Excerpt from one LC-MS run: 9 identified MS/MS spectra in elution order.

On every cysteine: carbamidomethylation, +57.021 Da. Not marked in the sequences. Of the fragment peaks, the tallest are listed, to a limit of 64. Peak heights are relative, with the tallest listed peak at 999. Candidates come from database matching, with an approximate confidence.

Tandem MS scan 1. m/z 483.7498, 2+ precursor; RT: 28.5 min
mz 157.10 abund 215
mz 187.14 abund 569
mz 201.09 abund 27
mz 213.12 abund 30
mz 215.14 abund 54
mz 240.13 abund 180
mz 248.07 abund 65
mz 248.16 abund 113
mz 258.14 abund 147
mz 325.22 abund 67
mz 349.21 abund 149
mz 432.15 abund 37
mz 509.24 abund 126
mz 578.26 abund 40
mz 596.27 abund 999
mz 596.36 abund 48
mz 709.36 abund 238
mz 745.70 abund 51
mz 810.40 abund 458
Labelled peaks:
ion	m/z
y2	248.16
y3	349.21
y4	509.24
y5	596.27
y6	709.36
y7	810.40
b2	157.10
b3	258.14
y5-H2O	578.26
b3-H2O	240.13
int. TI-CO	187.14
int. TI	215.14
int. SC	248.07
Sequence: GVTISCTTK
Confidence in the match: very strong
Modifications: only the fixed ones | Monoisotopic mass: 965.4852 Da | Error: -0.1 ppm | Matched intensity: 93% | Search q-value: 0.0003 | Order not shown by the fragments: G1-V2, T8-K9

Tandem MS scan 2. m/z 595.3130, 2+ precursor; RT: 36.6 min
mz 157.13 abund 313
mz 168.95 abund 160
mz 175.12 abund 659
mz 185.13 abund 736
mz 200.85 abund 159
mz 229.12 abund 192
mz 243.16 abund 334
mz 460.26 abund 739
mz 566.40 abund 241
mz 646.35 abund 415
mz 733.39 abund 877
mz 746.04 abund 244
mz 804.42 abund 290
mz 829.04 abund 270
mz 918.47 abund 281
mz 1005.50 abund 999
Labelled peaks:
ion	m/z
y1	175.12
y4	460.26
y6	646.35
y7	733.39
y8	804.42
y10	918.47
y11	1005.50
b2	185.13
a2	157.13
Sequence: LASGGASSVAVDR
Confidence in the match: very strong
Modifications: none | Monoisotopic mass: 1188.6099 Da | Error: +1.3 ppm | Matched intensity: 77% | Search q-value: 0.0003 | Order not shown by the fragments: L1-A2, S8-V9, A10-D12

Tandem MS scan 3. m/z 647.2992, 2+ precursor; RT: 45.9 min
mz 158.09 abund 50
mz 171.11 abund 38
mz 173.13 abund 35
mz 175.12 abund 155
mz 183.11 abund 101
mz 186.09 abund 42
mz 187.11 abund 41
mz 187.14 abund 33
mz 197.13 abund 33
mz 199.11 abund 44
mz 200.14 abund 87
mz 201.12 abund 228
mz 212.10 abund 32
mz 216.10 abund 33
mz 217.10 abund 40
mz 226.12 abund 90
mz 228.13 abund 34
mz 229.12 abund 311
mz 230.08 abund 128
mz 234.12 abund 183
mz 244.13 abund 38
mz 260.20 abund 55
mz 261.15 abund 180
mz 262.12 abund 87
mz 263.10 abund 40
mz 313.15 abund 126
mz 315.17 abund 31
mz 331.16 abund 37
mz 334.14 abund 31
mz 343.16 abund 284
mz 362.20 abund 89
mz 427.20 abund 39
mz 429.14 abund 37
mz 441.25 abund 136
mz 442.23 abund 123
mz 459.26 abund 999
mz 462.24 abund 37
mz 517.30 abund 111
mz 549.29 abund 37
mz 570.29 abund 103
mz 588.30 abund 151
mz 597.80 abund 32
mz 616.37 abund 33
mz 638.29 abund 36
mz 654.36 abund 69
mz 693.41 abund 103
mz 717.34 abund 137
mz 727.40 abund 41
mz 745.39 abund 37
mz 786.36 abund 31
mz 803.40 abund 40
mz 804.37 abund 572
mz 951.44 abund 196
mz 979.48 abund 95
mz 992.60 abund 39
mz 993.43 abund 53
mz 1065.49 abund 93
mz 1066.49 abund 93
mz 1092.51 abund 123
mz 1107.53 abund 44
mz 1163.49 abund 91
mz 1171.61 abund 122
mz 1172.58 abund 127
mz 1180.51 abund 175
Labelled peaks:
ion	m/z
y2	261.15
y3	362.20
y4	459.26
y5	588.30
y6	717.34
y7	804.37
y8	951.44
y9	1065.49
y10	1180.51
b2	229.12
b3	343.16
y2-NH3	244.13
y4-H2O	441.25
y4-NH3	442.23
y5-H2O	570.29
y7-H2O	786.36
y10-NH3	1163.49
a2	201.12
a3	315.17
parent-H2O++	638.29
int. PT-CO	171.11
int. PT	199.11
int. TN	216.10
int. DN	230.08
int. NF-CO	234.12
int. NF	262.12
int. PTN	313.15
y9 iso1	1066.49
Sequence: IDNFSEEPTNK
Confidence in the match: very strong
Modifications: none | Monoisotopic mass: 1292.5885 Da | Error: -3.6 ppm | Matched intensity: 69% | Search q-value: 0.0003 | Order not shown by the fragments: N10-K11

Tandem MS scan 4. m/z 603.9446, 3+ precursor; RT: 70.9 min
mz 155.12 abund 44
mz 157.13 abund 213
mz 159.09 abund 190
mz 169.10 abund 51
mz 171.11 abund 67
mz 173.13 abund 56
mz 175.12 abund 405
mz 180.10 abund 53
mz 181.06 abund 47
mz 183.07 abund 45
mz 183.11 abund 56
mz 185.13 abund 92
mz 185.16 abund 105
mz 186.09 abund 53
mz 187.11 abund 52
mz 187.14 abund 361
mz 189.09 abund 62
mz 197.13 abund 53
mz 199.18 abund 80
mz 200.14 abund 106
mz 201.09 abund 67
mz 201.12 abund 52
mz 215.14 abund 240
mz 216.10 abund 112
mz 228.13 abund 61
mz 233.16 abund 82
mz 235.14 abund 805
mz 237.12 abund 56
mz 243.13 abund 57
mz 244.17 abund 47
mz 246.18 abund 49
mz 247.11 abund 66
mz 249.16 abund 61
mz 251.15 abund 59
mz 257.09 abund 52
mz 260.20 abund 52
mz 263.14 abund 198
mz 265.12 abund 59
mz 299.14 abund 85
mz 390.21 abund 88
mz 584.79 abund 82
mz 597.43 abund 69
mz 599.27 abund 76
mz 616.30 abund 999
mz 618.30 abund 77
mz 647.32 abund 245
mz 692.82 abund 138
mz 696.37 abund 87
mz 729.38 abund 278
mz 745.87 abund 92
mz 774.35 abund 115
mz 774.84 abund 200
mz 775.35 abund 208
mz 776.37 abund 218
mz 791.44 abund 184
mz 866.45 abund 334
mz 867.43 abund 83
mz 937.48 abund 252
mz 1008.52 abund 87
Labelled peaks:
ion	m/z
y1	175.12
y3	390.21
y5	616.30
y6	729.38
y7	866.45
y8	937.48
y9	1008.52
y10++	584.79
y12++	692.82
y13++	774.35
b2	263.14
y5-NH3	599.27
a2	235.14
int. SQ	216.10
int. YT-CO	237.12
int. YT-H2O	247.11
int. HL	251.15
int. YT	265.12
Sequence: VYYTDCAAHLPESQR
Confidence in the match: very strong
Modifications: only the fixed ones | Monoisotopic mass: 1808.8152 Da | Error: -1.8 ppm | Matched intensity: 50% | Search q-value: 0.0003 | Order not shown by the fragments: V1-Y2, T4-D5, P11-E12, S13-Q14

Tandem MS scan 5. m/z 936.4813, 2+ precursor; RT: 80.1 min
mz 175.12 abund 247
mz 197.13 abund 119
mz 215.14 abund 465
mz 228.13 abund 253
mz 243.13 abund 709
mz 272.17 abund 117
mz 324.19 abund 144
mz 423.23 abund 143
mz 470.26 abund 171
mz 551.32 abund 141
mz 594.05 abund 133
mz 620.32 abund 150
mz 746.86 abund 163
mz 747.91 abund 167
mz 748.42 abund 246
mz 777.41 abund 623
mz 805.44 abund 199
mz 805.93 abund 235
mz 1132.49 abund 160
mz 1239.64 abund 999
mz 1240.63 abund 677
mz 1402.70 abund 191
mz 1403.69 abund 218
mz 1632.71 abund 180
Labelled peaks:
ion	m/z
y3	423.23
y4	551.32
y6	777.41
y10	1239.64
y10++	620.32
y11	1402.70
b2	243.13
b4	470.26
b3-H2O	324.19
a2	215.14
int. PV	197.13
int. VQ	228.13
y11 iso1	1403.69
Sequence: ELVQYPVEHPEKFEK
Confidence in the match: strong
Modifications: none | Monoisotopic mass: 1870.9465 Da | Error: +0.8 ppm | Matched intensity: 63% | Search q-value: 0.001 | Order not shown by the fragments: E1-L2, V3-Q4, P6-H9, P10-E11, F13-K15

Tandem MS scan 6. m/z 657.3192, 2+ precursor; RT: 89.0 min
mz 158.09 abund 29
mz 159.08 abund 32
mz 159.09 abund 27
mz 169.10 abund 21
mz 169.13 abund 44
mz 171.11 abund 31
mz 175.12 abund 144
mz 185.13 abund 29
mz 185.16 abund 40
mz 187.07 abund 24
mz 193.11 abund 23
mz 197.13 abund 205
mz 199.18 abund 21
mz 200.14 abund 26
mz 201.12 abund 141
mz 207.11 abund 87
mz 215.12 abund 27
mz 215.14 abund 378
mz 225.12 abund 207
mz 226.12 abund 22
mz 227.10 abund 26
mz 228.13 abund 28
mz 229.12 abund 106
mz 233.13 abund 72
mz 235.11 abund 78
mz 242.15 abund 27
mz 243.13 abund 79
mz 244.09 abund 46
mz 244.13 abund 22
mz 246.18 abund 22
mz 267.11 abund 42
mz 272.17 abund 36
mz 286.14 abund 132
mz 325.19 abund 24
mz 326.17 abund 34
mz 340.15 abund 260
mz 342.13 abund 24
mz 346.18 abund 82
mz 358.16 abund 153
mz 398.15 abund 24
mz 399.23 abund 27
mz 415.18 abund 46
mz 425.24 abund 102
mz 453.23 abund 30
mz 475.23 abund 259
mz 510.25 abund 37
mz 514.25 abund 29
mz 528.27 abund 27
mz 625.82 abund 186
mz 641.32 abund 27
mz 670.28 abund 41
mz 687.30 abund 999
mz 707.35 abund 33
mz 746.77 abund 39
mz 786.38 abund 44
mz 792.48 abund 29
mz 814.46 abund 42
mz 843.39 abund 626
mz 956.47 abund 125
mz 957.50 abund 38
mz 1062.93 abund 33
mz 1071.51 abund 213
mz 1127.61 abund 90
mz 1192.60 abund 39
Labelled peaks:
ion	m/z
y1	175.12
y3	346.18
y4	475.23
y6	687.30
y8	843.39
y9	956.47
y10	1071.51
b2	243.13
b3	358.16
b5	528.27
y1-NH3	158.09
y6-NH3	670.28
b2-H2O	225.12
b3-H2O	340.15
b4-H2O	453.23
b5-H2O	510.25
a2	215.14
int. VP-CO	169.13
int. IG	171.11
int. VP	197.13
int. ID-CO	201.12
int. ID	229.12
int. EN	244.09
int. DIG	286.14
int. PDE	342.13
int. IDIG	399.23
Sequence: EIDIGVPDENGR
Confidence in the match: very strong
Modifications: none | Monoisotopic mass: 1312.6259 Da | Error: -1.6 ppm | Matched intensity: 74% | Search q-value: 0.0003 | Order not shown by the fragments: E1-I2, P7-D8, N10-G11

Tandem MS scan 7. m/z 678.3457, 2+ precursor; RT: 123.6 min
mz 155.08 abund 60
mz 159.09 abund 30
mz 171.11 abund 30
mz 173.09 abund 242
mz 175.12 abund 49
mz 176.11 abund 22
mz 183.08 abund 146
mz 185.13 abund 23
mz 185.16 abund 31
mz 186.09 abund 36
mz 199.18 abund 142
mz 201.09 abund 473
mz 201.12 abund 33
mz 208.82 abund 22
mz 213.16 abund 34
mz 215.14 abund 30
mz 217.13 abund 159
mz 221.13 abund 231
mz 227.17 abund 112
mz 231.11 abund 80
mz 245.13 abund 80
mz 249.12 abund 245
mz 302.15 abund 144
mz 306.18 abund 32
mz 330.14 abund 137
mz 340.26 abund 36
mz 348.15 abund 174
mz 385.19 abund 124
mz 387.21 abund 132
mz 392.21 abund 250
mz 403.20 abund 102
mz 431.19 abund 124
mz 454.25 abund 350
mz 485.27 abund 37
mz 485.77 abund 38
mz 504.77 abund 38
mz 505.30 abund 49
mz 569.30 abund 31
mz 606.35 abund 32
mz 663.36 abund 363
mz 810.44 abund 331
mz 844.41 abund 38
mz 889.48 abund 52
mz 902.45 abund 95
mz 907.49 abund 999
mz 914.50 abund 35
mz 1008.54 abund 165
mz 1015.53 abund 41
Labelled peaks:
ion	m/z
y4	392.21
y5	505.30
y6	606.35
y7	663.36
y8	810.44
y9	907.49
y9++	454.25
y10	1008.54
y10++	504.77
b2	201.09
b3	348.15
y2-NH3	201.12
y9-H2O	889.48
y11-H2O++	569.30
b2-H2O	183.08
b3-H2O	330.14
b4-H2O	431.19
a2	173.09
int. TI	215.14
int. PF-CO	217.13
int. FT-CO	221.13
int. FT-H2O	231.11
int. PF	245.13
int. FT	249.12
int. PFG	302.15
int. TPFG	403.20
Sequence: EAFTPFGTISSAK
Confidence in the match: very strong
Modifications: none | Monoisotopic mass: 1354.6769 Da | Error: -0.0 ppm | Matched intensity: 81% | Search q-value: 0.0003 | Order not shown by the fragments: E1-A2, S10-K13

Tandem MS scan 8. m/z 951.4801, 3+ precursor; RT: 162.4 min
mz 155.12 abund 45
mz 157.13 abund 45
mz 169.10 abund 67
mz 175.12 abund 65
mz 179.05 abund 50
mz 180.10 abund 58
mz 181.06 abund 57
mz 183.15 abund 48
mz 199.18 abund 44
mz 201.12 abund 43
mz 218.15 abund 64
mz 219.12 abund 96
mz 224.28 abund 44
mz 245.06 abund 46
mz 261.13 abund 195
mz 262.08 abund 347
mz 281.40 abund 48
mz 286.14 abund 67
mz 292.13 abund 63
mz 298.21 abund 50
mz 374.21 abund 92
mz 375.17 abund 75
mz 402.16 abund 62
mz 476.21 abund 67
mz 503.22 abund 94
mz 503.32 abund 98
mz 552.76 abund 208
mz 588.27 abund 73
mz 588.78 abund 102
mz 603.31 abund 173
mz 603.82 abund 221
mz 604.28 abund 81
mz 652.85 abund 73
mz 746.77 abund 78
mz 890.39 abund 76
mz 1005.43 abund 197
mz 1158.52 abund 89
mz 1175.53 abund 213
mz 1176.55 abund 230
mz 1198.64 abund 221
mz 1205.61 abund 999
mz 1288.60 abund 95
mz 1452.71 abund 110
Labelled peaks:
ion	m/z
y2	218.15
y5	503.32
y12	1205.61
y12++	603.31
y13++	652.85
b2	262.08
b3	375.17
b4	476.21
b6	604.28
b9	890.39
b10	1005.43
b12	1175.53
b13	1288.60
y2-NH3	201.12
b2-NH3	245.06
b12-NH3	1158.52
int. PA	169.10
int. M(ox)I	261.13
int. ADV	286.14
int. ALI	298.21
int. LIM(ox)	374.21
int. SQAD	402.16
y12++ iso1	603.82
Sequence: NM(ox)ITGASQADVALIM(ox)VPADGNFTTAIAK
Confidence in the match: strong
Modifications: oxidation on M2 and oxidation on M15 | Monoisotopic mass: 2851.4096 Da | Error: +3.1 ppm | Matched intensity: 66% | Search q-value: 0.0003 | Order not shown by the fragments: N1-M2, G5-A6, S7-A9, V11-A12, I14-M15, P17-T23, T24-I26, A27-K28

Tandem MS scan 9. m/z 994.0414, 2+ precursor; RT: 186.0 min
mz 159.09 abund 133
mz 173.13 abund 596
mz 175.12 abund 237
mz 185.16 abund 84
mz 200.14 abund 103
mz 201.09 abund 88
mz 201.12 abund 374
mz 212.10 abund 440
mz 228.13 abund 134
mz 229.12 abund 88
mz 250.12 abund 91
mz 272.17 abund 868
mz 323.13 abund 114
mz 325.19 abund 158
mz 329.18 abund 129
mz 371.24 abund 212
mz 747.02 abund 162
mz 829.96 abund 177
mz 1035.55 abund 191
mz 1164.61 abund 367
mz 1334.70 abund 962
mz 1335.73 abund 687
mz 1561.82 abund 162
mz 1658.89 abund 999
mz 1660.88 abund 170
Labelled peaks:
ion	m/z
y1	175.12
y2	272.17
y3	371.24
y8	1035.55
y9	1164.61
y11	1334.70
y13	1561.82
y14	1658.89
y14++	829.96
b2	201.12
b3	329.18
a2	173.13
int. VQ-CO	200.14
int. PN	212.10
int. VQ	228.13
int. VQP	325.19
Sequence: TVQPNIGLEQEFFLVPR
Confidence in the match: very strong
Modifications: none | Monoisotopic mass: 1986.0575 Da | Error: +5.4 ppm | Matched intensity: 79% | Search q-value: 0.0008 | Order not shown by the fragments: T1-V2, N5-I6, G7-L8, Q10-L14

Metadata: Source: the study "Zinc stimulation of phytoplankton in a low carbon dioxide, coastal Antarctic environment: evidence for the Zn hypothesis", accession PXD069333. Shipboard incubation experiments with natural coastal Antarctic phytoplankton communities tested whether zinc, iron and vitamin B12 limit growth. Seawater was amended with iron, zinc, B12, combinations, or the iron chelator desferrioxamine B, and the biomass was analysed by metaproteomics to detect zinc and iron stress proteins. Peptides were generated by digestion with trypsin. Spectra from Orbitrap Fusion.